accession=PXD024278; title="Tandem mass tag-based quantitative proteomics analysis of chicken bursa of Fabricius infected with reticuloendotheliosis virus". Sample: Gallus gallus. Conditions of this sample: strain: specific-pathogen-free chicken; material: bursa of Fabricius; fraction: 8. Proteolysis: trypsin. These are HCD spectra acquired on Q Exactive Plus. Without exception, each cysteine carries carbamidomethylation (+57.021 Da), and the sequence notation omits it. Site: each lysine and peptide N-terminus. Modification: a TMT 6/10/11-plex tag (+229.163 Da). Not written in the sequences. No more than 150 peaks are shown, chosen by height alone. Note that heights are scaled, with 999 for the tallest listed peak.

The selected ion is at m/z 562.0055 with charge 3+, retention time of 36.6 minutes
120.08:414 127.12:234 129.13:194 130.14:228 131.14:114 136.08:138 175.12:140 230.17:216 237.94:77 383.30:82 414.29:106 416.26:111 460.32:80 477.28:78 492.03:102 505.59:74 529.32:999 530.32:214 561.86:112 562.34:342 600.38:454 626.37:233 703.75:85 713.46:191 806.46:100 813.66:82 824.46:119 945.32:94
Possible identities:
#1 ALDPPTFLALLQR (99%)
Formula: C76[13C]4H131N18[15N]O20
Calculated monoisotopic mass: 1682.9922 Da
Precursor error: +1.4 ppm
Matched intensity: 75%
Bond coverage: 8 of 12
Protein: Serpin family G member 1 (SERPING1, A0A8V1A5Q4)
Position in protein: 393-405
Fragment assignments: [(529.32, "b3"), (600.38, "y5"), (120.08, "imm(F)"), (127.12, "reporter"), (626.37, "b4"), (130.14, "reporter"), (230.17, "whole tag"), (530.32, "b3 13C"), (129.13, "reporter"), (713.46, "y6"), (175.12, "y1"), (824.46, "b6"), (131.14, "reporter"), (416.26, "y3"), (414.29, "b2"), (806.46, "b6-H2O")]